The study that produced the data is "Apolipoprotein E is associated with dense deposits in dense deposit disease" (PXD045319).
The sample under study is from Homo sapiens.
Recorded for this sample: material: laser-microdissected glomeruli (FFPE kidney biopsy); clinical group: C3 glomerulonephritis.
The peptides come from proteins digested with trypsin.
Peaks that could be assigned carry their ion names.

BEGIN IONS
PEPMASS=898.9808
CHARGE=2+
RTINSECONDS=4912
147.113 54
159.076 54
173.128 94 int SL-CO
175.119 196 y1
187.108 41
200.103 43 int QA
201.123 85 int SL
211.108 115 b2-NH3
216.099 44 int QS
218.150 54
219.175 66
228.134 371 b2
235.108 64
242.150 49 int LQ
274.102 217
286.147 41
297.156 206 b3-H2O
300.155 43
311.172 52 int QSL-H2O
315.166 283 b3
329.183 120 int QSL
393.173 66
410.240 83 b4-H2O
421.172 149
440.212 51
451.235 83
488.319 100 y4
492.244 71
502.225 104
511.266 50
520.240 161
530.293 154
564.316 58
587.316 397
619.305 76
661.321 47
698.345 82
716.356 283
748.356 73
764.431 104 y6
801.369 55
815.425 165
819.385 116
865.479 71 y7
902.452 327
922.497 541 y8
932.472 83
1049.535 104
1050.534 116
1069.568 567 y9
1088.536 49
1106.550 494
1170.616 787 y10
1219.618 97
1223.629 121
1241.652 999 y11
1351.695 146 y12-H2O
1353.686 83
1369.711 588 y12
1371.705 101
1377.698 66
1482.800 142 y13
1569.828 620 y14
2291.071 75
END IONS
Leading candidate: VQSLQATFGTFESILR
Reliability: very high
Alternatives: none close
Theoretical neutral mass: 1795.9468 Da; Precursor mass error: +0.1 ppm; Explained intensity: 58%; Source protein: Cytoskeleton-associated protein 4 (CKAP4, Q07065); Protein's organism: Homo sapiens; Order not shown by the fragments: V1-Q2, F11-E12, S13-L15
Another precursor seems to contribute: SADFVVEAIGDDVGTLGFSVEGPSQAK (3+, m/z 899.11): y1 147.113, b2 159.076, y2 218.150, b3 274.102, b4 421.172, b5 520.240, y5 530.293, y6 587.316, b6 619.305, y7 716.356, b7 748.356, y8 815.425, b8 819.385, y9 902.452, b9 932.472, y11 1106.550, y14 1377.698